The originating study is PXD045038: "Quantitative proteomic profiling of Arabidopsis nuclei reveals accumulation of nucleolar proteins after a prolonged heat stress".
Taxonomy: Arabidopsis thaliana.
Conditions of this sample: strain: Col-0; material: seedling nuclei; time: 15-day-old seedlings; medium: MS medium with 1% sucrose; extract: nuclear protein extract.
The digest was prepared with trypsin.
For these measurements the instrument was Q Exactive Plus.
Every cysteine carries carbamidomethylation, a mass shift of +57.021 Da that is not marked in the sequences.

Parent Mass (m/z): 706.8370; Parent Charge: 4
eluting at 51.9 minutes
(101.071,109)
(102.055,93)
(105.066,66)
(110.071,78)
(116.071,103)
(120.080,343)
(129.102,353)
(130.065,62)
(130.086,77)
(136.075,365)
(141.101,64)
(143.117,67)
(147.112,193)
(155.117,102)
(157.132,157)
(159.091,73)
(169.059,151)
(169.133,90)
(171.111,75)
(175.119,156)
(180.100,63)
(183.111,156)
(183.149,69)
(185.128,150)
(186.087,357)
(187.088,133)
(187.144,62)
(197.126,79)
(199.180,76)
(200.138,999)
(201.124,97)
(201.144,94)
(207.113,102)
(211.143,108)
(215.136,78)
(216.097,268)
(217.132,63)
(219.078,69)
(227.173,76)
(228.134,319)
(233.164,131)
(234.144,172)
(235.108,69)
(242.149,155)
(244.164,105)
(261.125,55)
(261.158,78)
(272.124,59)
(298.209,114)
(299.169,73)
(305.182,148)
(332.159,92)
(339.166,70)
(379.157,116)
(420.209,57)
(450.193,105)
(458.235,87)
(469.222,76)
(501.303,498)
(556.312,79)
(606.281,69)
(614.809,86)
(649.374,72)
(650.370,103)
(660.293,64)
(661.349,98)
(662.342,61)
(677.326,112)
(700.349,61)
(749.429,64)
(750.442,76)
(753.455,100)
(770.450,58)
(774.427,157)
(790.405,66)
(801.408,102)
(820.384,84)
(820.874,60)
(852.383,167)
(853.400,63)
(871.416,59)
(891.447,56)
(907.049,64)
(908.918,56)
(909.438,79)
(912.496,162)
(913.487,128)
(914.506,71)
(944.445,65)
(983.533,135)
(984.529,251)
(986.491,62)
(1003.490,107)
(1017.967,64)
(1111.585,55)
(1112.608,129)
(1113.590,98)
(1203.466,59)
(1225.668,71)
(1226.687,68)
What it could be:
1. NISQYAIM(ox)AIGM(ox)QVEDHQFDPVASK	firm, 99%
Formula: C122H190N32O41S2
Precursor mass error: -0.7 ppm
Cleavages seen: 12 of 24
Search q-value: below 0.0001
Stretches of unproven order: N1-I2, S3-Y5, G11-H17, Q18-D20, P21-V22
Peak annotations: Imm-Q 101.07; Imm-E 102.06; Imm-H 110.07; Imm-F 120.08; y1-H2O 129.10; y1-NH3 130.09; Imm-Y 136.08; y1 147.11; a2 200.14; a2 iso1 201.14; b2 228.13; y2 234.14; y5-H2O 2+ 242.15; y3 305.18; int(SQY) 379.16; int(SQYA) 450.19; y5 501.30; b5 606.28; b6-NH3 660.29; b6 677.33; b7 790.41; y15-CH4SO 2+ 820.38; y15 2+ 852.38; y8 891.45; y16 2+ 908.92; y17 2+ 944.45; y18 2+ 1017.97